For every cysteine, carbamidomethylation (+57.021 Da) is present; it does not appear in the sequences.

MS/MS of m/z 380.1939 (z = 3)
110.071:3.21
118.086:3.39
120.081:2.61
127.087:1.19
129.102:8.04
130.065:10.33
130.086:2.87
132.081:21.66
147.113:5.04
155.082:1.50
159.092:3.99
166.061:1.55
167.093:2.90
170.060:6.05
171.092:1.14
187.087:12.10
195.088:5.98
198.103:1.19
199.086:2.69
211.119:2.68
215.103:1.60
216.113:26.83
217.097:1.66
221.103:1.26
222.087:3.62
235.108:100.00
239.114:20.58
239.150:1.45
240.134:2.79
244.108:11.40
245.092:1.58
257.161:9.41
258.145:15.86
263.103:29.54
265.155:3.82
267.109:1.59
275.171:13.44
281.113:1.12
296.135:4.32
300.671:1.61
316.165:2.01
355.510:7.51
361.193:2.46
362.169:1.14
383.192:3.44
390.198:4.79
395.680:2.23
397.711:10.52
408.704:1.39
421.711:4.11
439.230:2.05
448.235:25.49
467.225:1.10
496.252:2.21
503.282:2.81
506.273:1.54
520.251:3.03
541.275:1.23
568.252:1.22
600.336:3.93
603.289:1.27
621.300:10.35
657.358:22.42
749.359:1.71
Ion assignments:
- 147.11: y1 +K
- 275.17: y2 +Q
- 390.20: y3 +D
- 503.28: y4 +L
- 600.34: y5 +P
- 300.67: y5++
- 657.36: y6 +G
- 397.71: y7++ +H
- 448.24: y8++ +T
- 541.28: y9++ +W
- 244.11: b2 +GW
- 129.10: y1-H2O
- 130.09: y1-NH3
- 257.16: y2-H2O
- 258.15: y2-NH3
- 187.09: y3-NH3++
- 439.23: y8-H2O++
- 216.11: a2
- 296.14: int. THG
- 383.19: int. GPLD
- 110.07: imm(H)
- 159.09: imm(W)
Putative peptide: GWTHGPLDQK
ID confidence: 99%
Mods: none
Elemental formula: C51H75N15O15
Bond coverage: 9 of 9
From protein: Tubulointerstitial nephritis antigen (TINAG, Q9UJW2)
Measured neutral mass: 1137.560 Da
Stretches of unproven order: none

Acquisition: Species sampled: Homo sapiens. Sample details: clinical group: histologically normal; time: adult; material: kidney; extract: basic reversed-phase peptide fractionation; method: basic reversed-phase fractionation, LTQ Orbitrap Velos; fraction: 04. Peptides were fragmented with HCD.